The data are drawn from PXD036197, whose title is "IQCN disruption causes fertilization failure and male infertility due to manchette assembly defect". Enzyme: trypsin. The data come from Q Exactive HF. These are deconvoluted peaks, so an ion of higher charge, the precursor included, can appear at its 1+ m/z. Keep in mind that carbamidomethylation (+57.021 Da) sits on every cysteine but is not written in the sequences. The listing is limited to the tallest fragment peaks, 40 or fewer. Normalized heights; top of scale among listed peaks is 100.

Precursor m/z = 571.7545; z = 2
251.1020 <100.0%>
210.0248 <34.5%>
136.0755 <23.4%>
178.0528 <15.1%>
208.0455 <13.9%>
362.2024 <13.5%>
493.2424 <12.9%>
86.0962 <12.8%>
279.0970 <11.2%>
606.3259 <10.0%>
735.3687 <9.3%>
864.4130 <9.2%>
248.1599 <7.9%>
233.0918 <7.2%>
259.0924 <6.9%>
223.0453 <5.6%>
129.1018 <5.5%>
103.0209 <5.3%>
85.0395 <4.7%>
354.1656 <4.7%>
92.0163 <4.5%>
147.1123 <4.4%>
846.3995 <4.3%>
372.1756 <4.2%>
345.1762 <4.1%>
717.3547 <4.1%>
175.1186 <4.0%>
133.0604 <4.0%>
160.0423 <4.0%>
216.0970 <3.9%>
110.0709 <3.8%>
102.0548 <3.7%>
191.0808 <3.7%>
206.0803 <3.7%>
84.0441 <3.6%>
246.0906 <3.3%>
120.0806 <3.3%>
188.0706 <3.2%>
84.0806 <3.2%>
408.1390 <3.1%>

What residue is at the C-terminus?
Lysine, symbol K.

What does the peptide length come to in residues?
It contains 9 residues.

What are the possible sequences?
DYQ[Deamidated]ELMNTK
Probability: 99%

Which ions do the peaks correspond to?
[(84.0441, "immonium E-H2O"), (84.0806, "immonium K-NH3"), (86.0962, "immonium L/I"), (102.0548, "immonium E"), (129.1018, "y(1)-H2O"), (136.0755, "immonium Y"), (147.1123, "y(1)"), (216.0970, "internal-NT"), (246.0906, "internal-MN"), (248.1599, "y(2)"), (251.1020, "a(2)"), (259.0924, "internal-Q[Deamidated]E"), (279.0970, "b(2)"), (345.1762, "y(3)-NH3"), (354.1656, "internal-Q[Deamidated]EL-H2O"), (362.2024, "y(3)"), (372.1756, "internal-Q[Deamidated]EL"), (408.1390, "b(3)"), (493.2424, "y(4)"), (606.3259, "y(5)"), (717.3547, "y(6)-H2O"), (735.3687, "y(6)"), (846.3995, "y(7)-H2O"), (864.4130, "y(7)")]

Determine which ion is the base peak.
What appears at m/z 251.1020 is a(2), namely the first 2 residues (DY), charge 1+, minus CO.

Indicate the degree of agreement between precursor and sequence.
Theory gives m/z 571.7553; the error is then -1.5 ppm.

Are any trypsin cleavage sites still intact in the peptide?
Zero.

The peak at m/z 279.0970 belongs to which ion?
The peak at m/z 279.0970 comes from b(2), that is, the first 2 residues (DY), charge 1+.